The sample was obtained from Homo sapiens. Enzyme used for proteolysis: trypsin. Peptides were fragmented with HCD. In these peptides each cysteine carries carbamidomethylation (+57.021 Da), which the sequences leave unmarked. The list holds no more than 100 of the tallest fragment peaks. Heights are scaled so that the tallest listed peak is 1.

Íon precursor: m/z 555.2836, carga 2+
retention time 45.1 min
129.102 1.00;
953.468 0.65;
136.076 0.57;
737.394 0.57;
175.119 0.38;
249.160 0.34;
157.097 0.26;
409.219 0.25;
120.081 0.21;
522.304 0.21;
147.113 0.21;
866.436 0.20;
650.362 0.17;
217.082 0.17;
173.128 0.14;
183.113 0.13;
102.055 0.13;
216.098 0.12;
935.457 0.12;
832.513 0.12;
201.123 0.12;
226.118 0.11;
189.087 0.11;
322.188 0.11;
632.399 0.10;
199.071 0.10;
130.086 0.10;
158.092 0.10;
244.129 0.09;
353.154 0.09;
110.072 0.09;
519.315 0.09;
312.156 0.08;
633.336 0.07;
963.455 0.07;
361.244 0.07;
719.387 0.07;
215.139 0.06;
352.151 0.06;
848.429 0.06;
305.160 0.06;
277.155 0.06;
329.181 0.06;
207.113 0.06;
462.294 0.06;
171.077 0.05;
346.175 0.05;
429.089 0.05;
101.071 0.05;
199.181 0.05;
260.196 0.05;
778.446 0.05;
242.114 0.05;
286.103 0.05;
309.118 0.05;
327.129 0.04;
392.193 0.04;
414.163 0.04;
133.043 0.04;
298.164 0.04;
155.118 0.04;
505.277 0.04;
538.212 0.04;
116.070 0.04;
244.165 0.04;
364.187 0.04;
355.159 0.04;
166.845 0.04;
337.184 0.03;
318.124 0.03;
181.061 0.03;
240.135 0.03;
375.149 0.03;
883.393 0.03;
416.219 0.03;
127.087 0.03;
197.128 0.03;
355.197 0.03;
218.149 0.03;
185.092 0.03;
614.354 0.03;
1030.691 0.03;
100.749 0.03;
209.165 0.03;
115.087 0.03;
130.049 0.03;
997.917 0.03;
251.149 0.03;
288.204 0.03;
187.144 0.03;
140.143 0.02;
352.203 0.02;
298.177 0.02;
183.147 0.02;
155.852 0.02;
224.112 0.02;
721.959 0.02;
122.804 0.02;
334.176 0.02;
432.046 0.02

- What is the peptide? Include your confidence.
  (+43.01)-LSESQLSFR
Reliability: 99%
Other contenders: none

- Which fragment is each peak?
  101.071 [Q immonium] | 102.055 [E immonium] | 120.081 [F immonium] | 129.102 [a1] | 157.097 [b1] | 158.092 [y1-NH3] | 173.128 [internal-LS-CO] | 175.119 [y1] | 183.113 [internal-LS-H2O] | 189.087 [internal-SE-CO] | 199.071 [internal-SE-H2O] | 201.123 [internal-LS] | 216.098 [internal-SQ] | 217.082 [internal-SE] | 226.118 [b2-H2O] | 244.129 [b2] | 305.160 [y2-NH3] | 322.188 [y2] | 329.181 [internal-SQL] | 355.159 [b3-H2O] | 392.193 [y3-NH3] | 409.219 [y3] | 505.277 [y4-NH3] | 522.304 [y4] | 633.336 [y5-NH3] | 650.362 [y5] | 719.387 [y6-H2O] | 737.394 [y6] | 848.429 [y7-H2O] | 866.436 [y7] | 953.468 [y8]

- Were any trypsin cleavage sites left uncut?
  It has none.

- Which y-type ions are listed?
  y1, y2, y3, y4, y5, y6, y7 and y8.

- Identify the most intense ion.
  m/z 129.102 is due to a1, that is, the first residue (L), charge 1+, minus CO.

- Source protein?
  RNA-binding protein 14 (RBM14, Q96PK6), residues 617 to 625.